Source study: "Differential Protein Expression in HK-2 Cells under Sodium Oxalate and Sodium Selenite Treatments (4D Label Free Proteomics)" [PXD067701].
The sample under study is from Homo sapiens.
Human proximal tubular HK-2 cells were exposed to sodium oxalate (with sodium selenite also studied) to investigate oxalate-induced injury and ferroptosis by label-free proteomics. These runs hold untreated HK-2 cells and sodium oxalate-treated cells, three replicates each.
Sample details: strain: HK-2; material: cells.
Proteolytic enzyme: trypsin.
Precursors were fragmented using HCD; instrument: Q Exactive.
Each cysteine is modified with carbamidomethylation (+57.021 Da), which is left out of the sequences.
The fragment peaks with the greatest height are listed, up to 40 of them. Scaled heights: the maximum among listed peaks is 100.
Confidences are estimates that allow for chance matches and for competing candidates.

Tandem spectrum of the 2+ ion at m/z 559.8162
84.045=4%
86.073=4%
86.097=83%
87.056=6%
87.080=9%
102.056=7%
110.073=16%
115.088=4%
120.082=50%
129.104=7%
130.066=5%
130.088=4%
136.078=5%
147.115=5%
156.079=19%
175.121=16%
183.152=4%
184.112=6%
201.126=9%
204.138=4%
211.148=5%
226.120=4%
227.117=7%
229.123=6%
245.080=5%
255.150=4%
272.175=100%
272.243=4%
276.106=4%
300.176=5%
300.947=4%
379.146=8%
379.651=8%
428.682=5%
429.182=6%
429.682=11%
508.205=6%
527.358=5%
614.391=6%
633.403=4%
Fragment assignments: Imm-E-H2O 84.045, Imm-L/I 86.097, a1 102.056, Imm-F 120.082, y1-H2O 129.104, y1-NH3 130.088, y1 147.115, y2 204.138, b2 245.080, y5 527.358, y6 614.391
Proposed sequence: EDFLSPLLGK (0.60)
Precursor neutral mass: 1117.618 Da